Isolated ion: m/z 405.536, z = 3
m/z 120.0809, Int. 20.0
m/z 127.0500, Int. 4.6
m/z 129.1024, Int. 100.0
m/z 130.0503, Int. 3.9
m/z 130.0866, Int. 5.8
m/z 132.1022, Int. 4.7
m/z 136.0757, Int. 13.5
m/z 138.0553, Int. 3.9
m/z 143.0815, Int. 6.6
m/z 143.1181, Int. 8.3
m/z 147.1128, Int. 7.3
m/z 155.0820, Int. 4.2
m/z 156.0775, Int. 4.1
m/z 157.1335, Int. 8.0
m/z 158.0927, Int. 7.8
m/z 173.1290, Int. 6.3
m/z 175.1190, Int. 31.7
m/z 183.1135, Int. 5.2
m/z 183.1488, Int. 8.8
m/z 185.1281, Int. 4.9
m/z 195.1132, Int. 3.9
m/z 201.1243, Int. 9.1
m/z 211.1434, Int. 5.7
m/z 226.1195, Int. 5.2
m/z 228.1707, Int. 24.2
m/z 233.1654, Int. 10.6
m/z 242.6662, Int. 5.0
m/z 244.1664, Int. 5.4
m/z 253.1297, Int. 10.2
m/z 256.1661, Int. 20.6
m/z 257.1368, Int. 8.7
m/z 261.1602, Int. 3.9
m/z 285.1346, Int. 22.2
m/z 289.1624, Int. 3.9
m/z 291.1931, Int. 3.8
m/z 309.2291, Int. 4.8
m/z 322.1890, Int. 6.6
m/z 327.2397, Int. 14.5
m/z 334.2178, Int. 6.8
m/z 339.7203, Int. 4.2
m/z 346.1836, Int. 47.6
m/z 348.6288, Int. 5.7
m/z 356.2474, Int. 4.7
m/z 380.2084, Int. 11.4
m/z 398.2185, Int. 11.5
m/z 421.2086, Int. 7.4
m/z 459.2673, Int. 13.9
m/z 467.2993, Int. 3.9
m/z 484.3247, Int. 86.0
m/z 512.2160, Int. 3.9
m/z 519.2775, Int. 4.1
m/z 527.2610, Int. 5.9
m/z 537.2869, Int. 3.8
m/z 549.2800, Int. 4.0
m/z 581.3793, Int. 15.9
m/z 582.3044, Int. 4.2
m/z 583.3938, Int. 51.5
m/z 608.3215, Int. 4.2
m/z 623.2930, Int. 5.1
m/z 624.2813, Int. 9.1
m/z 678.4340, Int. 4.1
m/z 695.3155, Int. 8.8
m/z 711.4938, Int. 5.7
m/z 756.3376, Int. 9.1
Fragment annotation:
175.1190: y1 +R
289.1624: y2 +N
346.1836: y3 +G
459.2673: y4 +L
285.1346: b2 +HF
398.2185: b3 +I
527.2610: b4 +E
756.3376: b7 +GGD
158.0927: y1-NH3
380.2084: b3-H2O
623.2930: b6-H2O
257.1368: a2
120.0809: immonium F
Peptide candidates:
1) HFIEGGDLGNR	0.99
Modifications: none; Formula: C52H79N17O17; Calculated monoisotopic mass: 1213.5840 Da; Cleavages seen: 7 of 10; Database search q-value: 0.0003

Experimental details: This one is from Sporothrix sp. The peptides come from proteins digested with trypsin. The spectra come from Orbitrap Exploris 480, and fragmentation was by HCD.